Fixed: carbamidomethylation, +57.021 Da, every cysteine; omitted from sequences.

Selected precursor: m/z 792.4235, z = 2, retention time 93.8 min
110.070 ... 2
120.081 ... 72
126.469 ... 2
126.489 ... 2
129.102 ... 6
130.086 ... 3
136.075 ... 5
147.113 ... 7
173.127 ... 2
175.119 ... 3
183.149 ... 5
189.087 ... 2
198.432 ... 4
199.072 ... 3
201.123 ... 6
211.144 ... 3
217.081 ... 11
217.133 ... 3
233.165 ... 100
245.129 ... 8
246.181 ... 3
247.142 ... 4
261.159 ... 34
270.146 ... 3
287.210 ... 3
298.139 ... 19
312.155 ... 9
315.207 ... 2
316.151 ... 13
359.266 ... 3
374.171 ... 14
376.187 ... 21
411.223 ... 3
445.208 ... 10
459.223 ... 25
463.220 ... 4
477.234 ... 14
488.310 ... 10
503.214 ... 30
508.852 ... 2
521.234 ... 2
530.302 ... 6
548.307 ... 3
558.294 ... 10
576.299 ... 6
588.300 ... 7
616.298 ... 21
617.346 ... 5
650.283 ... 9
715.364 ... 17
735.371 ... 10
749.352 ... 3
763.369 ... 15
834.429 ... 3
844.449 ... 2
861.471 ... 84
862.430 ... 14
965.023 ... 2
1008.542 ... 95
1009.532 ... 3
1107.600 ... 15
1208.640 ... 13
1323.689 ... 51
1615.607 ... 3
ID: FIDTVFPFEEIVK, 0.99
Mods: none
Molecular formula: C78H114N14O21
Monoisotopic mass: 1582.8283 Da
Mass error: +2.6 ppm
Matched intensity: 84%
Bonds covered: 10 of 12
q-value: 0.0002
Source protein: Enoyl reductase (ER) domain-containing protein (SMACR_06578, A0A8S8ZW39)
Protein positions: 332-344
Organism: Sordaria macrospora
Measured neutral mass: 1582.832 Da
Termini: one end was not made by the enzyme
Peak annotations: {"120.081": "Imm-F", "129.102": "y(1)-H2O", "130.086": "y(1)-NH3", "147.113": "y(1)", "173.127": "int(TV-CO)", "189.087": "int(DT-CO)", "199.072": "int(DT-H2O)", "201.123": "int(TV)", "217.081": "int(DT)", "217.133": "int(FP-CO)", "233.165": "a(2)", "245.129": "int(FP)", "246.181": "y(2)", "247.142": "int(VF)", "261.159": "b(2)", "298.139": "int(DTV-H2O)", "316.151": "int(DTV)", "359.266": "y(3)", "374.171": "int(PFE)", "376.187": "b(3)", "459.223": "b(4)-H2O", "463.220": "int(DTVF)", "477.234": "b(4)", "488.310": "y(4)", "503.214": "int(PFEE)", "548.307": "a(5)", "558.294": "b(5)-H2O", "576.299": "b(5)", "616.298": "int(PFEEI)", "617.346": "y(5)", "715.364": "int(PFEEIV)", "844.449": "y(7)-NH3", "861.471": "y(7)", "1008.542": "y(8)", "1107.600": "y(9)", "1208.640": "y(10)", "1323.689": "y(11)"}

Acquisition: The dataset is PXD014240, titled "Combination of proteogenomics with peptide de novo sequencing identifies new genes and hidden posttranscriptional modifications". Origin (species): Sordaria macrospora. Recorded for this sample: strain: R19027 (wild type); genotype: wild type; genome: PRJNA391581; material: mycelium; time: 7 days; medium: BMM liquid medium; method: trypsin digestion, pH 8. Proteins were cut into peptides with trypsin.